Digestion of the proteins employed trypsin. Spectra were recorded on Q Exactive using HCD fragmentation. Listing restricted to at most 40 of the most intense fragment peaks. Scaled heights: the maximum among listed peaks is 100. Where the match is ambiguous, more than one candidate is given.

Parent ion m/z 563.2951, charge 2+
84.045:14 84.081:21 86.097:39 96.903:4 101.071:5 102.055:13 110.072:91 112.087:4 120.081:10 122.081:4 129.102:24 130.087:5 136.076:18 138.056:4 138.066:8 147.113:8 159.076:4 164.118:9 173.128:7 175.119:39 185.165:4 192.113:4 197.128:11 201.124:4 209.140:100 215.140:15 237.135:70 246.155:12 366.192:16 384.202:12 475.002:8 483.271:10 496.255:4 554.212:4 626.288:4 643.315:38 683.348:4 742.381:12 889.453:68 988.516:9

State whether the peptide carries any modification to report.
No reportable modification.

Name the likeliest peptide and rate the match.
1. HVFVPQAGDR (prob. 99%)

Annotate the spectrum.
84.045 imm Q-NH3, 101.071 imm Q, 110.072 imm H, 112.087 imm R-NH3, 120.081 imm F, 175.119 y1, 197.128 internal VP, 209.140 a2, 237.135 b2, 366.192 b3-H2O, 384.202 b3, 483.271 b4, 626.288 y6-NH3, 643.315 y6, 742.381 y7, 889.453 y8, 988.516 y9